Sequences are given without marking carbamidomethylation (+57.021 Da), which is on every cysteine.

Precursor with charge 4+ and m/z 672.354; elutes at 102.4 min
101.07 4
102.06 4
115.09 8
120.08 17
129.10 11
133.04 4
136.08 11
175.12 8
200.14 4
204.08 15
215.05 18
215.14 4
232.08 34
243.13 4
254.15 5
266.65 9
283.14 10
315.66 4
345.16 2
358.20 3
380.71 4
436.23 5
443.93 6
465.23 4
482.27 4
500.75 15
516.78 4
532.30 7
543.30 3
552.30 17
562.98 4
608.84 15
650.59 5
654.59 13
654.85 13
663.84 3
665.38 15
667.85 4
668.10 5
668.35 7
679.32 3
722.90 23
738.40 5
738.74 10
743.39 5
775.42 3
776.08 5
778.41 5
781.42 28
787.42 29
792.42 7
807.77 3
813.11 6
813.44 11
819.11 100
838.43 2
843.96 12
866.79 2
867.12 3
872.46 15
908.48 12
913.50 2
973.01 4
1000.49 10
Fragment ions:
175.12 → y_1
532.30 → y_4
266.65 → y_4++
775.42 → y_6
516.78 → y_8++
552.30 → y_9++
608.84 → y_10++
665.38 → y_11++
443.93 → y_11+++
722.90 → y_12++
482.27 → y_12+++
787.42 → y_13++
843.96 → y_14++
562.98 → y_14+++
908.48 → y_15++
738.40 → y_18+++
781.42 → y_19+++
819.11 → y_20+++
872.46 → y_21+++
654.59 → y_21++++
232.08 → b_2
345.16 → b_3
315.66 → b_5++
743.39 → b_6
436.23 → b_7++
1000.49 → b_8
500.75 → b_8++
679.32 → b_11++
543.30 → y_9-H2O++
778.41 → y_13-H2O++
204.08 → a_2
667.85 → prec-H2O++++
668.10 → prec-NH3++++
200.14 → internal-AK
215.14 → internal-LE-CO
243.13 → internal-LE
101.07 → imm Q
102.06 → imm E
133.04 → imm C(cam)
654.85 → y_21++++ isotope
668.35 → prec-NH3++++ isotope
738.74 → y_18+++ isotope
Putative peptide: ACLERIQELEDLLAKEKDNSRR
Match confidence: 99%
Other contenders: nothing close
PTMs: only the fixed ones
Calculated monoisotopic mass: 2685.3868 Da
Cleavages seen: 17 of 21
Source protein: Lamin-B1 (LMNB1, P20700)
Position in protein: 316-337
Species: Homo sapiens
Neutral mass: 2685.387 Da

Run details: The specimen is from Homo sapiens. Conditions of this sample: strain: K562; material: nuclear fraction; extract: total protein; method: nanoLC-MS/MS Q Exactive Plus, data-dependent; fraction: unfractionated. Cleavage enzyme: trypsin. The peptide ions were fragmented by HCD.